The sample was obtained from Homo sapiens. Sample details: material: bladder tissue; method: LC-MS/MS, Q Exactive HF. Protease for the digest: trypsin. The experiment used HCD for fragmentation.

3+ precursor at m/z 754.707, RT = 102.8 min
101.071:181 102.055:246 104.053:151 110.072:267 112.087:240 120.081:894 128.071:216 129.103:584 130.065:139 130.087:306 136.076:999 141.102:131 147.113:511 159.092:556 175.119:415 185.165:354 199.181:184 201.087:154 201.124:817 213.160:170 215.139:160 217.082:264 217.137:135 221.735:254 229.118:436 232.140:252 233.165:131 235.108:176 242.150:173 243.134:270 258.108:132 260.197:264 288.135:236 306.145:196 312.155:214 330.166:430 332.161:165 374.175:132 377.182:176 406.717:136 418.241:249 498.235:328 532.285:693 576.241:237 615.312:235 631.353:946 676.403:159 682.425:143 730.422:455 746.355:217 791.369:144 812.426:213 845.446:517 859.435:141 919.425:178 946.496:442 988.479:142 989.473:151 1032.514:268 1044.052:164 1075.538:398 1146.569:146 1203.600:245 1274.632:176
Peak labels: 175.12 = y1, 232.14 = y2, 418.24 = y4, 532.29 = y5, 631.35 = y6, 730.42 = y7, 845.45 = y8, 946.50 = y9, 1075.54 = y10, 1146.57 = y11, 1203.60 = y12, 1274.63 = y13, 229.12 = b2, 330.17 = b3, 615.31 = b5, 746.36 = b6, 859.44 = b7, 988.48 = b8, 312.16 = b3-H2O, 498.24 = b4-H2O, 201.12 = a2, 201.09 = internal EA, 215.14 = internal IT, 217.08 = internal TD, 243.13 = internal LE, 258.11 = internal EAG, 288.14 = internal TW, 374.18 = internal MLE, 102.06 = E immonium, 104.05 = M immonium, 112.09 = R-NH3 immonium, 159.09 = W immonium
Best match: DITWVMLEAGAETDVVNSVGR (confidence 99%)
Calculated mass: 2261.0998 Da
Intensity explained: 55%
Bond coverage: 17 of 20
Protein match: Ankyrin repeat and MYND domain-containing protein 2 (ANKMY2, Q8IV38)
Position in protein: 94-114